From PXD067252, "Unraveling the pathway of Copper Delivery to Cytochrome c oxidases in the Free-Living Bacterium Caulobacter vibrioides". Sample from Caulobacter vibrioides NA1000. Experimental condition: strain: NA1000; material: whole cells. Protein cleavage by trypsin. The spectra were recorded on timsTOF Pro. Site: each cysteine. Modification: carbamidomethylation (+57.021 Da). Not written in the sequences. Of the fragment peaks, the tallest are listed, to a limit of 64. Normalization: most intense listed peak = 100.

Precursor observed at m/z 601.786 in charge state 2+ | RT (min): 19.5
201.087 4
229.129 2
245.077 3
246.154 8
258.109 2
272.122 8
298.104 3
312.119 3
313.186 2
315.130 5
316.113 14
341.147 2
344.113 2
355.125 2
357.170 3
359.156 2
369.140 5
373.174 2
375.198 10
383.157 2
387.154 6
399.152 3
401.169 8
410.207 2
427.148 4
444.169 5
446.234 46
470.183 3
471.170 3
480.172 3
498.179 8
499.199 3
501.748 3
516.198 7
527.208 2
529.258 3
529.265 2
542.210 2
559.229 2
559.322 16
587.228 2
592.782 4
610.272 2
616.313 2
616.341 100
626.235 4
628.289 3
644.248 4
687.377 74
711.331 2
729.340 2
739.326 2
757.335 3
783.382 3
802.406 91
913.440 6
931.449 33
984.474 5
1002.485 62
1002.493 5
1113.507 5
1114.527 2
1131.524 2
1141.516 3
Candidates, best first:
#1 AEAEDAGIAEAR | 0.99
Modified residues: none
Molecular formula: C48H79N15O21
Calculated mass: 1201.5575 Da
Share of listed intensity explained: 87%
Bonds covered: 10 of 11
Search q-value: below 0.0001
From protein: Periplasmic multidrug efflux lipoprotein (CCNA_01261, A0A0H3C6X3)
Organism: Caulobacter vibrioides
Neutral mass: 1201.557 Da
Residues whose order the peaks leave open: A11-R12
Ion assignments:
201.087 4 b2
229.129 2 y2-NH3
245.077 3 int(ED)
246.154 8 y2
258.109 2 unknown
272.122 8 b3
298.104 3 int(AED-H2O)
312.119 3 unknown
313.186 2 int(AGIA)
315.130 5 unknown
316.113 14 int(AED)
341.147 2 unknown
344.113 2 unknown
355.125 2 unknown
357.170 3 unknown
359.156 2 unknown
369.140 5 unknown
373.174 2 a4
375.198 10 y3
383.157 2 b4-H2O
387.154 6 int(AEDA)
399.152 3 unknown
401.169 8 b4
410.207 2 unknown
427.148 4 unknown
444.169 5 unknown
446.234 46 y4
470.183 3 unknown
471.170 3 unknown
480.172 3 unknown
498.179 8 b5-H2O
499.199 3 unknown
501.748 3 y10++
516.198 7 b5
527.208 2 unknown
529.258 3 unknown
529.265 2 unknown
542.210 2 unknown
559.229 2 unknown
559.322 16 y5
587.228 2 b6
592.782 4 precursor-H2O++
610.272 2 unknown
616.313 2 unknown
616.341 100 y6
626.235 4 b7-H2O
628.289 3 unknown
644.248 4 b7
687.377 74 y7
711.331 2 unknown
729.340 2 a8
739.326 2 b8-H2O
757.335 3 b8
783.382 3 unknown
802.406 91 y8
913.440 6 y9-H2O
931.449 33 y9
984.474 5 y10-H2O
1002.485 62 y10
1002.493 5 unknown
1113.507 5 y11-H2O
1114.527 2 unknown
1131.524 2 y11
1141.516 3 unknown